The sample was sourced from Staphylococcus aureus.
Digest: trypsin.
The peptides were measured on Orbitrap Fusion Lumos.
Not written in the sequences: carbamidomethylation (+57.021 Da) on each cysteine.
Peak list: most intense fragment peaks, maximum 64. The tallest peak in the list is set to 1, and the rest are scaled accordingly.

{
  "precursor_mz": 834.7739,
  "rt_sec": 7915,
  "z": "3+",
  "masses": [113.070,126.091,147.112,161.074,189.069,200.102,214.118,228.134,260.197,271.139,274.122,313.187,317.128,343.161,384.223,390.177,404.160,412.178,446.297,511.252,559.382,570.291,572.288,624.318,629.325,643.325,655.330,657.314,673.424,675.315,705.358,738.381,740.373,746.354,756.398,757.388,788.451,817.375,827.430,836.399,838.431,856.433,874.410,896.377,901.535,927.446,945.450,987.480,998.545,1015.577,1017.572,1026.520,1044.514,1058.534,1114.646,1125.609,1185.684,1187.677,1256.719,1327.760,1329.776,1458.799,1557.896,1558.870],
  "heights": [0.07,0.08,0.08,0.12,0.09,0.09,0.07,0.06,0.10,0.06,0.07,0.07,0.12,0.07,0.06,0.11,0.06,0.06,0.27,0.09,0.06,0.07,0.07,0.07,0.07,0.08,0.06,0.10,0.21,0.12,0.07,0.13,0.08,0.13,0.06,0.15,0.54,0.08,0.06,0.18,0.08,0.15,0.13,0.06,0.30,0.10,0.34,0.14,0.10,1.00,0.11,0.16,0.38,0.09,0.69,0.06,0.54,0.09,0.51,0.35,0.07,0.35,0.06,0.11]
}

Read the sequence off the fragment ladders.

The neutral mass is 2501.300 Da for the 3+ precursor at m/z 834.7739.

y series (read from the C-terminus; start 19.018, water plus a proton):
y1 147.112: +128.094 = K
y2 260.197: +113.085 = L/I
y4 446.297: +186.100 = a gap that may be S + V (this step gives no order)
y5 559.382: +113.085 = L/I
y6 673.424: +114.042 = N
y7 788.451: +115.027 = D
y8 901.535: +113.084 = L/I
y9 1015.577: +114.042 = N
y10 1114.646: +99.069 = V
y11 1185.684: +71.038 = A
y12 1256.719: +71.035 = A
y13 1327.760: +71.041 = A
y14 1458.799: +131.039 = M
Going from the last y ion to the whole peptide (MH+): 1043.51 = a stretch of undetermined residues

The b-ion series, read from the N-terminus, with a start of 1.007 (one proton):
b2 189.069: +188.062 = a gap that may be G + M, or S + T (this step gives no order)
b3 317.128: +128.059 = Q
b4 404.160: +87.032 = S
b 675.315: +271.155 = a stretch of undetermined residues
b 746.354: +71.039 = A
b 874.410: +128.056 = Q
b 945.450: +71.040 = A
b 1044.514: +99.064 = V

Result: {188.062}QS{271.155}AQAVMAAAVNLDNL{186.100}LK, incomplete where a mass is shown. Read L as L or I.

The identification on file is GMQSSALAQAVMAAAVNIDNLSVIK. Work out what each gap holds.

- GM: calculated 188.062, observed 188.062
- SAL: calculated 271.153, observed 271.155
- SV: calculated 186.100, observed 186.100
Its calculated mass is 2501.298 Da, and the precursor gives 2501.300.

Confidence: 99%
Annotated peaks: 147.112 y1; 260.197 y2; 446.297 y4; 559.382 y5; 673.424 y6; 788.451 y7; 901.535 y8; 1015.577 y9; 1114.646 y10; 1185.684 y11; 1256.719 y12; 1327.760 y13; 1458.799 y14; 189.069 b2; 317.128 b3; 404.160 b4; 675.315 b7; 746.354 b8; 874.410 b9; 945.450 b10; 1044.514 b11; 998.545 y9-NH3; 161.074 a2; 200.102 internal AQ; 214.118 internal VN; 228.134 internal NI; 271.139 internal AQA; 274.122 internal MAA; 313.187 internal LAQ; 343.161 internal NID; 384.223 internal ALAQ